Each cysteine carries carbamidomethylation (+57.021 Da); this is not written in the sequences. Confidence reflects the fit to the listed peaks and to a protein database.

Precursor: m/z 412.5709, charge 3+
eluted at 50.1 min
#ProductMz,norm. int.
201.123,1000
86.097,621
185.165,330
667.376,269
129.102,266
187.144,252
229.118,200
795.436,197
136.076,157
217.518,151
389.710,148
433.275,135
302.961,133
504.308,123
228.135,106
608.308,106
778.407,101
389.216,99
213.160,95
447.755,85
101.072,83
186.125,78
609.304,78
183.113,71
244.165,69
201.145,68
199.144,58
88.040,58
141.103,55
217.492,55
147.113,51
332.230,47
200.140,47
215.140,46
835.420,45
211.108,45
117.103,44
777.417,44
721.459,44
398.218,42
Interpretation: DLLVQYATGKK
Probability correct: 99%
Intensity explained: 78% | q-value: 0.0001 | Species: Homo sapiens | Observed mass: 1234.691 Da | Order not shown by the fragments: D1-L2, G9-K10
Identified fragments: [(86.097, "imm(L/I)"), (88.040, "a1+"), (101.072, "imm(Q)"), (129.102, "y1-H2O+"), (136.076, "imm(Y)"), (147.113, "y1+"), (185.165, "int LV-CO"), (186.125, "int GK"), (200.140, "int VQ-CO"), (201.123, "a2+"), (211.108, "b2-H2O+"), (213.160, "int LV"), (228.135, "int VQ"), (229.118, "b2+"), (332.230, "y3+"), (389.216, "y7-H2O++"), (389.710, "y7-NH3++"), (398.218, "y7++"), (433.275, "y4+"), (447.755, "y8++"), (504.308, "y5+"), (667.376, "y6+"), (777.417, "y7-H2O+"), (778.407, "y7-NH3+"), (795.436, "y7+")]

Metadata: Sample from Homo sapiens. The sample: strain: HEK293; material: cells; extract: FLAG immunoprecipitation. Proteins were subjected to digestion with trypsin. Spectra were recorded on Q Exactive HF using HCD fragmentation.